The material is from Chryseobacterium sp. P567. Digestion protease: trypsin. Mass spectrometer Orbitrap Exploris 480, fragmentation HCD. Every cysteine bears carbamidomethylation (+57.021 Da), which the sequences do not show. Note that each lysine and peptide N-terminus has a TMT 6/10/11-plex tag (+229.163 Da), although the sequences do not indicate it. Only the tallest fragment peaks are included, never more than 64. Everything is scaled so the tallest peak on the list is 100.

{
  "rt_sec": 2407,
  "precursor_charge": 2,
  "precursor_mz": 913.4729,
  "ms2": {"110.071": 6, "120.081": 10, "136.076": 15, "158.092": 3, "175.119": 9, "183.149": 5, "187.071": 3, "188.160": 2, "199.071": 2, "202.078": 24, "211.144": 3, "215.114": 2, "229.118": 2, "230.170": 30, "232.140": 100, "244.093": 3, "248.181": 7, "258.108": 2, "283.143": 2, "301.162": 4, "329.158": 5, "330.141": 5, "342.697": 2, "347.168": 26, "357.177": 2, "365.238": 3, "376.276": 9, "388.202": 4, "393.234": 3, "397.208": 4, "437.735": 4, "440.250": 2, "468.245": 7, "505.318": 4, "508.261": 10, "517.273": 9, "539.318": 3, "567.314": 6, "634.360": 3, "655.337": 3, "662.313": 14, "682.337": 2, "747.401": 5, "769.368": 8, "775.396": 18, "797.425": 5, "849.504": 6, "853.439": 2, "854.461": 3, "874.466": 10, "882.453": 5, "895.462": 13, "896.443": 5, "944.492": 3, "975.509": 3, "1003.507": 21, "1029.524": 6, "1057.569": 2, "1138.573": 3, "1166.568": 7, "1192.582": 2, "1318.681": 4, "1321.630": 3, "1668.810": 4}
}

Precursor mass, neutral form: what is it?
With 1.00728 as the proton mass, (m/z − 1.00728) × 2 = 1824.931 Da.

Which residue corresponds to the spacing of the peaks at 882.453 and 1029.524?
That is a gap of 147.071, so it matches phenylalanine (F) (residue mass 147.068).

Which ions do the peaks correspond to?
376.28,y1
505.32,y2
634.36,y3
797.43,y4
944.49,y5
1057.57,y6
1318.68,y8
393.23,b1
508.26,b2
655.34,b3
769.37,b4
882.45,b5
1029.52,b6
1192.58,b7
1321.63,b8
365.24,a1
854.46,a5
120.08,imm F
136.08,imm Y
230.17,tag ion

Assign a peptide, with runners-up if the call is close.
YDFNLFYEEK (99%)

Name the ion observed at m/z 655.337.
The ion observed at m/z 655.337 is b3. It represents the first 3 residues (YDF), charge 1+.

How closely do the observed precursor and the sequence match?
The calculated m/z is 913.4743, so the error is -1.5 ppm.

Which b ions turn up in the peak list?
b1, b2, b3, b4, b5, b6, b7 and b8.

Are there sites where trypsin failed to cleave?
No.